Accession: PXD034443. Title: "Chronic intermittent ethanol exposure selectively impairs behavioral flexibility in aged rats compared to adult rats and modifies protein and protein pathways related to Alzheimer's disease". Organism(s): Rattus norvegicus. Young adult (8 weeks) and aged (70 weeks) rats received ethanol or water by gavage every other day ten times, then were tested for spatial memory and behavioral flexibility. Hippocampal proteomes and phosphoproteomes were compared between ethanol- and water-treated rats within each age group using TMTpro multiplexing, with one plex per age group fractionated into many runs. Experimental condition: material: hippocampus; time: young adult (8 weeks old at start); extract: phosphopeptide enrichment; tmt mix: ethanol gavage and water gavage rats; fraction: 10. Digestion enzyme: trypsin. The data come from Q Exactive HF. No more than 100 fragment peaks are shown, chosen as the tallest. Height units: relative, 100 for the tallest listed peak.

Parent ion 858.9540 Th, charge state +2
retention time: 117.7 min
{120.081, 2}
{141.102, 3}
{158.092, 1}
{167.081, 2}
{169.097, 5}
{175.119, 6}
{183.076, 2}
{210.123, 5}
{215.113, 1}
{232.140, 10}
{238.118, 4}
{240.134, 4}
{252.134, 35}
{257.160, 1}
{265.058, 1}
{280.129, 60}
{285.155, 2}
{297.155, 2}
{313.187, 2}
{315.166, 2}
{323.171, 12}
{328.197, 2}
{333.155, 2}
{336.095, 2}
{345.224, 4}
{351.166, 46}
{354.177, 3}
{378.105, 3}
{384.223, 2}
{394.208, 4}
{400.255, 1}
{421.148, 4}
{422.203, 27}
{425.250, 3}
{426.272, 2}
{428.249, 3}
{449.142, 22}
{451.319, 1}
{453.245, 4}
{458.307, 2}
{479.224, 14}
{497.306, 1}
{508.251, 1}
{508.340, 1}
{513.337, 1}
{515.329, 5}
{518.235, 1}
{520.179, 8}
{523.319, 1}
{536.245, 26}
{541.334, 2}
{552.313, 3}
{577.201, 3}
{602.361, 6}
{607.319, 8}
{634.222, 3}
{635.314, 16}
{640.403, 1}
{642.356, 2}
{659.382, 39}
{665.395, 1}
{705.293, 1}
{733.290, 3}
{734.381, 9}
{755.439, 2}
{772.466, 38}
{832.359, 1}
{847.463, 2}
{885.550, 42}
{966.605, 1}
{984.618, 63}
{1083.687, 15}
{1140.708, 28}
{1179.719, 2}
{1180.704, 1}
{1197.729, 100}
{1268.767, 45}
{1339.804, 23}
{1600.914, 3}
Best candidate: [Acetyl]-AS[Phospho]PAAGGVVIIGSGLIGR
Confidence in the match: 99%
Lower-ranked matches: none close
Mods: acetylation on the N-terminus and phosphorylation on S2
Formula: C72H126N21O25P
Theoretical neutral mass: 1715.8971 Da
Precursor error: -2.1 ppm
Bond coverage: 15 of 17
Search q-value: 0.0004
Protein: Lambda-crystallin homolog (Cryl1, Q811X6)
Protein positions: 2-19
Neutral mass: 1715.893 Da
Order not fixed by the main ion series: A1-P3
What each peak is: y1 at 175.12 | y2 at 232.14 | y3 at 345.22 | y4 at 458.31 | y5 at 515.33 | y6 at 602.36 | y7 at 659.38 | y8 at 772.47 | y9 at 885.55 | y10 at 984.62 | y11 at 1083.69 | y12 at 1140.71 | y13 at 1197.73 | y14 at 1268.77 | y15 at 1339.80 | b3 at 378.11 | b4 at 449.14 | b5 at 520.18 | b6 at 577.20 | b7 at 634.22 | b8 at 733.29 | b9 at 832.36 | y1-NH3 at 158.09 | y2-NH3 at 215.11 | y3-NH3 at 328.20 | y7-NH3 at 642.36 | y8-NH3 at 755.44 | y10-H2O at 966.61 | y13-H2O at 1179.72 | y13-NH3 at 1180.70 | b2-H3PO4 at 183.08 | b3-H3PO4 at 280.13 | b4-H3PO4 at 351.17 | b5-H3PO4 at 422.20 | b6-H3PO4 at 479.22 | b7-H3PO4 at 536.25 | b8-H3PO4 at 635.31 | b9-H3PO4 at 734.38 | b10-H3PO4 at 847.46 | a4 at 421.15 | a8 at 705.29 | int(PA-CO) at 141.10 | int(PA) at 169.10 | int(PAA) at 240.13 | int(S[Phospho]P) at 265.06 | int(AGGV) at 285.16 | int(PAAG) at 297.16 | int(GGVV) at 313.19 | int(IGSG) at 315.17 | int(S[Phospho]PA) at 336.10 | int(PAAGG) at 354.18 | int(PAAGGV) at 453.25